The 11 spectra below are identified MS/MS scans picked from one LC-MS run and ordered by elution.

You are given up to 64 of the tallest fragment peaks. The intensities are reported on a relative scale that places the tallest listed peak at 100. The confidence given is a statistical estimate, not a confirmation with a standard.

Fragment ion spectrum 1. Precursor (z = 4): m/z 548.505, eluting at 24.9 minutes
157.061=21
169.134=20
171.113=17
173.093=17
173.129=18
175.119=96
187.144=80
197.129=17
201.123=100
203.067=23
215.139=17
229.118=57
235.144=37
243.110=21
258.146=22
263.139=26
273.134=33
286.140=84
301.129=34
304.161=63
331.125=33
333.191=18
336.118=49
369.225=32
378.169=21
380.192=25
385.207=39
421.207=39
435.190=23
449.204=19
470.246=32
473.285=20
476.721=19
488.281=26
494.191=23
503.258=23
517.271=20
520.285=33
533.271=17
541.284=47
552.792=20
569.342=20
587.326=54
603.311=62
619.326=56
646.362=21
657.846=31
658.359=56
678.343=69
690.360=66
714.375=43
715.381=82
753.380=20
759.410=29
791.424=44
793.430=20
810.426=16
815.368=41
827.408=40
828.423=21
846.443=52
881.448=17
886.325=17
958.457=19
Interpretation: SDQYYNDVTANQLHAHSAR at M+1
Est. probability: 0.99
Runners-up: none found
Cleavages seen: 13 of 18
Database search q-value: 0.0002
Residues the ladder does not order: S1-D2, Y5-D7, N11-Q12, S17-A18
Fragment assignments: 175.119 y1, 203.067 b2, 331.125 b3, 333.191 y3, 470.246 y4, 494.191 b4, 517.271 y9 2+, 541.284 y5, 552.792 y10 2+, 603.311 y11 2+, 678.343 y6, 791.424 y7, 886.325 b7

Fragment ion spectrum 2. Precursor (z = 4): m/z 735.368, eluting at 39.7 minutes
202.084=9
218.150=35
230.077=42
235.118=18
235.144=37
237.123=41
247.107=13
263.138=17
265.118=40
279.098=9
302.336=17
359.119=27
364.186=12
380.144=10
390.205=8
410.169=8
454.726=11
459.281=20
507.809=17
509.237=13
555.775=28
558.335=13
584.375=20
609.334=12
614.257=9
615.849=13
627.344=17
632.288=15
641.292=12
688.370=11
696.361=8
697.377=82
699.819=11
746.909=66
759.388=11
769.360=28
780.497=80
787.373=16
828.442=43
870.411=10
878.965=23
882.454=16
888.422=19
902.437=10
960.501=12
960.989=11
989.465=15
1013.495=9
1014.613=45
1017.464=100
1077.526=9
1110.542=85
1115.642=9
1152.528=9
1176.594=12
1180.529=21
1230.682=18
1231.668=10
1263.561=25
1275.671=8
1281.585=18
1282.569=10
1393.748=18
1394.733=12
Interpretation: LLRDEC[Carbamidomethyl]TEYTYVYDTPHPVGPLVAK at M+2
Est. probability: 0.99
Runners-up: none found
Cleavages seen: 15 of 24
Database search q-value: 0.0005
Residues the ladder does not order: L1-E5, P18-V19, G20-V23, A24-K25
Fragment assignments: 218.150 y2, 235.118 int PH, 235.144 int YV-CO, 237.123 int YT-CO, 247.107 int YT-H2O, 263.138 int YV, 265.118 int YT, 279.098 int YD, 364.186 int TYV, 380.144 int YDT, 459.281 y9 2+, 507.809 y10 2+, 509.237 b8 2+, 558.335 y11 2+, 584.375 y6, 609.334 b5-H2O, 615.849 y12 2+, 627.344 b5, 632.288 b10-H2O 2+, 641.292 b10 2+, 688.370 y13-H2O 2+, 697.377 y13 2+, 746.909 y14 2+, 769.360 b6-H2O, 780.497 y8, 787.373 b6, 828.442 y15 2+, 870.411 b7-H2O, 878.965 y16 2+, 888.422 b7, 960.501 y17 2+, 989.465 a8, 1014.613 y10, 1017.464 b8, 1152.528 a9, 1180.529 b9, 1230.682 y12, 1263.561 b10-H2O, 1281.585 b10, 1393.748 y13

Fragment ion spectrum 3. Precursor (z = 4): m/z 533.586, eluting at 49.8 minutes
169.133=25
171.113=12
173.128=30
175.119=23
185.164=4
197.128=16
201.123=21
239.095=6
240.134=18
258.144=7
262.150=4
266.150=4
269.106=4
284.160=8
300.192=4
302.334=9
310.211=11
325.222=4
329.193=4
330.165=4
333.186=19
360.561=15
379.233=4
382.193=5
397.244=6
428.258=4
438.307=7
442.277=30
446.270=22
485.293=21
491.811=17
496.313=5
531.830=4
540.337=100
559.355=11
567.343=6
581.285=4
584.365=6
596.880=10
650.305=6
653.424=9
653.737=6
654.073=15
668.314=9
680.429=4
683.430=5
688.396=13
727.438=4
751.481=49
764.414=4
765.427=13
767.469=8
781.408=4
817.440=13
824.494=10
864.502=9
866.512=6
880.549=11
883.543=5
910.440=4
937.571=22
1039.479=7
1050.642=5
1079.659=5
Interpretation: GISLEKPVLLPVSLVVPGRR at M+2
Est. probability: 0.99
Runners-up: none found
Cleavages seen: 12 of 19
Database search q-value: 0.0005
Residues the ladder does not order: G1-I2, L4-K6, P7-V8, S13-L14, P17-R19
Fragment assignments: 169.133 int PV-CO, 171.113 b2, 173.128 int IS-CO, 175.119 y1, 197.128 int PV, 201.123 int IS, 240.134 b3-H2O, 258.144 b3, 266.150 int PVS-H2O, 284.160 int PVS, 300.192 int VSL, 310.211 int PVL, 325.222 int KPV, 330.165 int SLE, 360.561 y10 3+, 397.244 int LPVS, 438.307 int KPVL, 442.277 y8 2+, 485.293 y4, 491.811 y9 2+, 496.313 int PVSLV, 540.337 y10 2+, 584.365 y5, 596.880 y11 2+, 653.424 y12 2+, 653.737 y18 3+, 654.073 y18 3+ isotope, 683.430 y6, 751.481 y14 2+, 824.494 b8, 866.512 y8-NH3, 883.543 y8, 937.571 b9, 1079.659 y10

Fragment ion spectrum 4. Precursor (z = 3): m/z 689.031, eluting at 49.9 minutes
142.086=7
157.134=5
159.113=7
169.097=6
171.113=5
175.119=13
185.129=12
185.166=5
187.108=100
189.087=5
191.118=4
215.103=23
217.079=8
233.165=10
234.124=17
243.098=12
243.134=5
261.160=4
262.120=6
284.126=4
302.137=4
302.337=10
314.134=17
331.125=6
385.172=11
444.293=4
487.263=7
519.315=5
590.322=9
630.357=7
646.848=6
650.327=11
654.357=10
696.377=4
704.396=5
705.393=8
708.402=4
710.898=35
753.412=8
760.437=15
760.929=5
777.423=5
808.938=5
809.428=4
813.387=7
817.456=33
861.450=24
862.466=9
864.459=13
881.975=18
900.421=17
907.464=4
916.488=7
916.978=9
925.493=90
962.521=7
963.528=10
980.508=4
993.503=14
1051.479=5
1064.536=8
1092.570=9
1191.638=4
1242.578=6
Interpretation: DVSENVIQSIRDELYRK at M+1
Est. probability: 0.99
Runners-up: none found
Cleavages seen: 8 of 16
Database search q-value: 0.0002
Residues the ladder does not order: D1-V2, S9-D12, E13-K17
Fragment assignments: 187.108 a2, 215.103 b2, 243.134 int EL, 284.126 b3-H2O, 302.137 b3, 331.125 int SEN, 590.322 y9 2+, 654.357 y10 2+, 708.402 y5, 710.898 y11 2+, 760.437 y12 2+, 808.938 y13-NH3 2+, 817.456 y13 2+, 881.975 y14 2+, 916.488 y15-H2O 2+, 916.978 y15-NH3 2+, 925.493 y15 2+

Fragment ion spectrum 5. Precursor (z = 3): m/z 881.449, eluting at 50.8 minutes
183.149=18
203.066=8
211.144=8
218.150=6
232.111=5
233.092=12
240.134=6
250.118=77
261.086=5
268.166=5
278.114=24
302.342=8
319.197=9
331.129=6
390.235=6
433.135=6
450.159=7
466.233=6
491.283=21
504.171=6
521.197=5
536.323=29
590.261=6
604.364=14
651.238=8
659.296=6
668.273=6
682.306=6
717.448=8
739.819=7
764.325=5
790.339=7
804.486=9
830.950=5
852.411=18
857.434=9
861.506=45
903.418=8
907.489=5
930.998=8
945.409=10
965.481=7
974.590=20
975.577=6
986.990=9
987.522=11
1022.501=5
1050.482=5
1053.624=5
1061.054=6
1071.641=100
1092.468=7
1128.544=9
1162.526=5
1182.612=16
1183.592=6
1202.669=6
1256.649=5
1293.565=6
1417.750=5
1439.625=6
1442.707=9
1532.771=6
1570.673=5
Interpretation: NYGDAFLAEKDTNMPLGSLITATAK at M+1
Est. probability: 0.99
Runners-up: none found
Cleavages seen: 19 of 24
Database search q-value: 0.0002
Residues the ladder does not order: N1-Y2, G3-D4, A8-E9, T12-N13, A24-K25
Fragment assignments: 183.149 int PL-CO, 211.144 int PL, 218.150 y2, 250.118 a2, 261.086 b2-NH3, 268.166 int PLG, 278.114 b2, 319.197 y3, 390.235 y4, 433.135 b4-NH3, 450.159 b4, 491.283 y5, 504.171 b5-NH3, 521.197 b5, 536.323 y11 2+, 604.364 y6, 651.238 b6-NH3, 668.273 b6, 717.448 y7, 764.325 b7-NH3, 804.486 y8, 830.950 y16 2+, 861.506 y9, 930.998 y18 2+, 974.590 y10, 987.522 y19 2+, 1053.624 y11-H2O, 1061.054 y20 2+, 1071.641 y11, 1182.612 y23 2+, 1202.669 y12, 1417.750 y14, 1439.625 b13, 1532.771 y15, 1570.673 b14

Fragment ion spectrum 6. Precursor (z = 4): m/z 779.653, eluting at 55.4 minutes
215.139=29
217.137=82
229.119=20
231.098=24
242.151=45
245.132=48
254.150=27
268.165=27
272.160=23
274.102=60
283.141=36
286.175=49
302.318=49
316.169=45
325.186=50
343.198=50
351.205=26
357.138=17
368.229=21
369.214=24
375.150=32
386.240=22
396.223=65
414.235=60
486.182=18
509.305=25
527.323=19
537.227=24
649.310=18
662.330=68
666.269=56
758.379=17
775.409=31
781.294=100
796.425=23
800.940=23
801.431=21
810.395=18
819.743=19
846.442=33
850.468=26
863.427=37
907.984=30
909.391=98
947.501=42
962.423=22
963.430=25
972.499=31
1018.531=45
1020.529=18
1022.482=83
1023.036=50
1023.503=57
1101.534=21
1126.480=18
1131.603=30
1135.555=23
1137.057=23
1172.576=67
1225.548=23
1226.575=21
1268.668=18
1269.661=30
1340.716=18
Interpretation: AGLTALMIAAANNRPDIANTLLKDEAC[Carbamidomethyl]MR at M+1
Est. probability: 0.99
Runners-up: none found
Cleavages seen: 14 of 28
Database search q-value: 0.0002
Residues the ladder does not order: A1-L3, A11-T20, A26-R29
Fragment assignments: 242.151 b3, 254.150 int GLT-H2O, 268.165 int LTA-H2O, 272.160 int GLT, 286.175 int LTA, 316.169 int ALM, 325.186 b4-H2O, 343.198 b4, 386.240 a5, 396.223 b5-H2O, 414.235 b5, 509.305 b6-H2O, 527.323 b6, 537.227 y4, 666.269 y5, 758.379 y20 3+, 781.294 y6, 819.743 y22 3+, 863.427 y23 3+, 909.391 y7, 1022.482 y8, 1101.534 y19 2+, 1135.555 y9, 1137.057 y20 2+, 1172.576 y21 2+

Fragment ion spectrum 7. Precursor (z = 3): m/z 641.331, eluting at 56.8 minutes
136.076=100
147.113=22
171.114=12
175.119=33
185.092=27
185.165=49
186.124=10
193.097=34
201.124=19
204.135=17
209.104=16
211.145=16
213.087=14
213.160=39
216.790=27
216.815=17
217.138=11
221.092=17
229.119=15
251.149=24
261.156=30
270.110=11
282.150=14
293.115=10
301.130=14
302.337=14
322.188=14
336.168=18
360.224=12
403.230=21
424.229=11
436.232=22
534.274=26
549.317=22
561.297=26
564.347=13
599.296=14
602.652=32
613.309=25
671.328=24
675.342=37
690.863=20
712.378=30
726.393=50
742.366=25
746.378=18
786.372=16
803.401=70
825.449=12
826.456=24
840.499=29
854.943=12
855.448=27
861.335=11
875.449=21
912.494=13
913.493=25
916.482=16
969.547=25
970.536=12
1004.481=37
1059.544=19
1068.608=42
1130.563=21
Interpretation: DPGSLAHLAGFLAHMAQGK at M+1
Est. probability: 0.99
Runners-up: none found
Cleavages seen: 14 of 18
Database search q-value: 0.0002
Residues the ladder does not order: S4-L5, H7-L8, G10-F11, A16-Q17
Fragment assignments: 147.113 y1, 185.092 a2, 186.124 y2-H2O, 204.135 y2, 213.087 b2, 270.110 b3, 322.188 int LAH, 336.168 y6 2+, 403.230 y4, 534.274 y5, 602.652 y18 3+, 671.328 y6, 690.863 y13 2+, 726.393 y14 2+, 742.366 y7, 854.943 y17 2+, 855.448 y8, 1059.544 y10, 1130.563 y11

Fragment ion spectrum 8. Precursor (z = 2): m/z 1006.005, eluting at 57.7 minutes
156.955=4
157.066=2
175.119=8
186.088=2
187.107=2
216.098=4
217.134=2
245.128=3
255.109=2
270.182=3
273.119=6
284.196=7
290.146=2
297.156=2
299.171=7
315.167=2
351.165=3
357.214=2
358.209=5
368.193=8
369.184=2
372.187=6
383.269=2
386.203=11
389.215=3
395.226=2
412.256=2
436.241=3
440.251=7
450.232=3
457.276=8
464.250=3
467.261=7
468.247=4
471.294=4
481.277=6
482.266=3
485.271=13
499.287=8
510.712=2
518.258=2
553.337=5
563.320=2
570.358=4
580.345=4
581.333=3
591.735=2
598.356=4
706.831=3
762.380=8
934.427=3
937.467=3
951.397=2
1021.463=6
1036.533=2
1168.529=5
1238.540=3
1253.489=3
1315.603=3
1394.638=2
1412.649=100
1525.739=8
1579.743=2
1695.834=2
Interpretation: VSQGLIPFFSGDMIEVDR at M+1
Est. probability: 0.99
Runners-up: none found
Cleavages seen: 14 of 17
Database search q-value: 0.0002
Residues the ladder does not order: V1-S2, G11-D12, M13-I14
Fragment assignments: 175.119 y1, 186.088 int QG, 187.107 b2, 216.098 int SQ, 217.134 int PF-CO, 245.128 int PF, 273.119 y2-NH3, 284.196 int GLI, 290.146 y2, 297.156 b3-H2O, 299.171 int QGL, 315.167 b3, 372.187 b4, 386.203 int SQGL, 389.215 y3, 412.256 int QGLI, 457.276 a5, 467.261 b5-H2O, 468.247 b5-NH3, 471.294 int LIPF, 485.271 b5, 518.258 y4, 570.358 a6, 580.345 b6-H2O, 581.333 b6-NH3, 598.356 b6, 706.831 y12 2+, 762.380 y6, 934.427 y8, 1021.463 y9, 1168.529 y10, 1315.603 y11, 1394.638 y12-H2O, 1412.649 y12, 1525.739 y13, 1695.834 y15

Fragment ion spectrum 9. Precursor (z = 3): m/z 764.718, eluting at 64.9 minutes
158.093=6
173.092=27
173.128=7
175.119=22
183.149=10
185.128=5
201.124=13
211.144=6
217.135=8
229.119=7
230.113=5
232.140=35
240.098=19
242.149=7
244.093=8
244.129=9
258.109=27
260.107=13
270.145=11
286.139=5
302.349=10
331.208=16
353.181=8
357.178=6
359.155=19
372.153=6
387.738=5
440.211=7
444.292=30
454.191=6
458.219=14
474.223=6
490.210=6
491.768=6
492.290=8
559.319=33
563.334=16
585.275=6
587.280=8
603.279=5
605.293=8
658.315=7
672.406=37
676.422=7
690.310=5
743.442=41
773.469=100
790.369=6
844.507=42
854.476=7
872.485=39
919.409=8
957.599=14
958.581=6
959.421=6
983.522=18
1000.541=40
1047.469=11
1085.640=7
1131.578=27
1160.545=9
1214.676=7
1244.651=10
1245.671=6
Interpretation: TAADVFANEQLMQEALDLVGR at M+1
Est. probability: 0.99
Runners-up: none found
Cleavages seen: 18 of 20
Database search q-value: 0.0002
Residues the ladder does not order: T1-A2, A7-N8
Fragment assignments: 158.093 y1-NH3, 173.092 b2, 175.119 y1, 185.128 int AL, 201.124 int LD-CO, 229.119 int LD, 230.113 int EQ-CO, 232.140 y2, 240.098 int EQ-H2O, 242.149 int QL, 244.093 int NE, 244.129 b3, 258.109 int EQ, 260.107 int MQ, 286.139 int ADV, 331.208 y3, 357.178 int AADV, 359.155 b4, 372.153 int NEQ, 440.211 b5-H2O, 444.292 y4, 458.219 b5, 491.768 y9-H2O 2+, 559.319 y5, 587.280 b6-H2O, 605.293 b6, 658.315 b7-H2O, 672.406 y6, 743.442 y7, 790.369 b8, 854.476 y8-H2O, 872.485 y8, 919.409 b9, 983.522 y9-NH3, 1000.541 y9, 1047.469 b10, 1131.578 y10, 1160.545 b11, 1244.651 y11

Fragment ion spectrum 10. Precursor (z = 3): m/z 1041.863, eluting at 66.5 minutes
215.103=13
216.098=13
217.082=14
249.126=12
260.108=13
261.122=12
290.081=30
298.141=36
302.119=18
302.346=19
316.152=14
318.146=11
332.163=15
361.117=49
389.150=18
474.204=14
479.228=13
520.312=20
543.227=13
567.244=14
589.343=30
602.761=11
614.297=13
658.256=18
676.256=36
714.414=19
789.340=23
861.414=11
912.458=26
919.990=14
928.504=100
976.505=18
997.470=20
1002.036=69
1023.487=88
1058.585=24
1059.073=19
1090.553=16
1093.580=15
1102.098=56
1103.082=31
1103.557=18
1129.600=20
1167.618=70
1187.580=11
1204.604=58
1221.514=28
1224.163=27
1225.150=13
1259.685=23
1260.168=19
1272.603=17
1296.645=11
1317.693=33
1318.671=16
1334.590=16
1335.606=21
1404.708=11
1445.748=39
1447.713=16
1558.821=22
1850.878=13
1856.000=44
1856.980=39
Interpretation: DTVC[Carbamidomethyl]EALMSIFPSLLQINNSNSVSAQKR at M+1
Est. probability: 0.99
Runners-up: none found
Cleavages seen: 16 of 27
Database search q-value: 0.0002
Residues the ladder does not order: D1-T2, C4-E5, P12-L14, S20-V23, S24-R28
Fragment assignments: 217.082 b2, 260.108 int VC[Carbamidomethyl], 290.081 int C[Carbamidomethyl]E, 298.141 b3-H2O, 316.152 b3, 332.163 int LMS, 361.117 int C[Carbamidomethyl]EA, 389.150 int VC[Carbamidomethyl]E, 474.204 int C[Carbamidomethyl]EAL, 589.343 y5, 658.256 b6-H2O, 676.256 b6, 789.340 b7, 919.990 y17-NH3 2+, 928.504 y17 2+, 976.505 y9, 1002.036 y18 2+, 1058.585 y19 2+, 1090.553 y10, 1093.580 y20-NH3 2+, 1102.098 y20 2+, 1167.618 y21 2+, 1187.580 y11-NH3, 1204.604 y11, 1224.163 y22 2+, 1259.685 y23 2+, 1317.693 y12, 1445.748 y13, 1558.821 y14, 1856.000 y17

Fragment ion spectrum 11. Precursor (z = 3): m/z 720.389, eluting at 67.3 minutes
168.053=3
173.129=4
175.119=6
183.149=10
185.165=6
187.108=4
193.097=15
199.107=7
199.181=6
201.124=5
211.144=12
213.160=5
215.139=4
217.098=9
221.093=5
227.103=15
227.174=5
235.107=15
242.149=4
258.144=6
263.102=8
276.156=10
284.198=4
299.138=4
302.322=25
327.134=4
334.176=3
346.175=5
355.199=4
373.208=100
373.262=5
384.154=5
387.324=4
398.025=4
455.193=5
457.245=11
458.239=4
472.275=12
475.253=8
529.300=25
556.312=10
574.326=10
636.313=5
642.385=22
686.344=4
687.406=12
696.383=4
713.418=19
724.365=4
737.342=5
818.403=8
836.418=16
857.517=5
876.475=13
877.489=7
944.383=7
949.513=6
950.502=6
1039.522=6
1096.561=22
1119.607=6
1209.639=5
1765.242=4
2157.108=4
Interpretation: FDPLYTVLIGYYALGVPEK at M+1
Est. probability: 0.99
Runners-up: none found
Cleavages seen: 14 of 18
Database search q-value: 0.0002
Residues the ladder does not order: F1-D2, P3-Y5, E18-K19
Fragment assignments: 173.129 int TV-CO, 183.149 int PL-CO, 185.165 int VL-CO, 187.108 y3 2+, 193.097 int GY-CO, 199.107 int PE-CO, 199.181 int LI-CO, 201.124 int TV, 211.144 int PL, 213.160 int VL, 221.093 int GY, 227.103 int PE, 227.174 int LI, 235.107 a2, 242.149 int ALG, 258.144 y2-H2O, 263.102 b2, 276.156 y2, 284.198 int LIG, 299.138 int YY-CO, 327.134 int YY, 334.176 int IGY, 355.199 y3-H2O, 373.208 y3, 384.154 int GYY, 455.193 int GYYA, 472.275 y4, 475.253 int PLYT, 529.300 y5, 574.326 int PLYTV, 636.313 b5, 642.385 y6, 687.406 int PLYTVL, 696.383 y7-NH3, 713.418 y7, 737.342 b6, 818.403 b7-H2O, 836.418 b7, 876.475 y8, 949.513 b8, 1096.561 y10, 1119.607 b10, 1209.639 y11

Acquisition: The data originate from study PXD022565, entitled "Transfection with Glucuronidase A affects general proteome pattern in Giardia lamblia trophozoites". The origin of the sample is Giardia duodenalis assemblage B. The study tests how stable transfection with a plasmid expressing a foreign gene (E. coli glucuronidase A, GusA, with a puromycin resistance marker) changes the whole proteome of Giardia lamblia WBC6 trophozoites. Untransfected and GusA-transfected trophozoites were compared by label-free shotgun proteomics with three biological replicates each and three repeat injections. Sample details: strain: WBC6; material: trophozoites; genotype: wild type (untransfected); medium: modified TYI-S-33. Protease for the digest: trypsin. The fragmentation method was HCD, and the measurements were made on Q Exactive HF.